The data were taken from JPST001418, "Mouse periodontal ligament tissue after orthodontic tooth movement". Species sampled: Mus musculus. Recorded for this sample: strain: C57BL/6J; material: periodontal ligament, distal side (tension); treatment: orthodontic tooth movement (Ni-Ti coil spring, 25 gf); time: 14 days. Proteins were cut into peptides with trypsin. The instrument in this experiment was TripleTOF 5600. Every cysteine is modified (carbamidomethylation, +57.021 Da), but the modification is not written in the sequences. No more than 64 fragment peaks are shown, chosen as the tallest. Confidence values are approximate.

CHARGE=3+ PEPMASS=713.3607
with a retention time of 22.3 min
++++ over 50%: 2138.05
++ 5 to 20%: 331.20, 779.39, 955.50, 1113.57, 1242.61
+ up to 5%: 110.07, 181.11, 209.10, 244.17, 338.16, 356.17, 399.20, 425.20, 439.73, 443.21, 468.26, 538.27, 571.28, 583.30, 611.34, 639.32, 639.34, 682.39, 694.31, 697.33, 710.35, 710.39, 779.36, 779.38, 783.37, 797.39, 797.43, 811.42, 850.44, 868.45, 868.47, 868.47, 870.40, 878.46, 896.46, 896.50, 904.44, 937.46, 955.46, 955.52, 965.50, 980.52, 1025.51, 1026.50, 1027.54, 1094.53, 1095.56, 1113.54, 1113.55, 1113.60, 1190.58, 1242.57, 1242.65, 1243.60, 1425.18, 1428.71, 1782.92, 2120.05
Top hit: HAFSPVASVESASGETLHSPK
Posterior probability: 99%
Modifications: none; Mass error: +7.6 ppm; Share of listed intensity explained: 78%; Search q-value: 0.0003; Protein match: Alpha-2-HS-glycoprotein (Ahsg, P29699); Location: 302-322; Species: Mus musculus; Observed mass: 2137.060 Da; Order taken from the database: H1-A2, P5-V6, S19-K21
Marked peaks:
331.20,y3
468.26,y4
682.39,y6
811.42,y7
868.45,y8
955.50,y9
1026.50,y10
1113.55,y11
1242.61,y12
1428.71,y14
1782.92,y18
965.50,y19++
209.10,b2
356.17,b3
443.21,b4
639.32,b6
710.35,b7
797.39,b8
399.20,b8++
896.46,b9
1025.51,b10
779.36,b16++
904.44,b18++
850.44,y8-H2O
937.46,y9-H2O
1095.56,y11-H2O
338.16,b3-H2O
425.20,b4-H2O
779.39,b8-H2O
878.46,b9-H2O
439.73,b9-H2O++
1094.53,b11-H2O
583.30,b12-H2O++
181.11,a2
868.47,a9
2138.05,precursor
110.07,Imm-H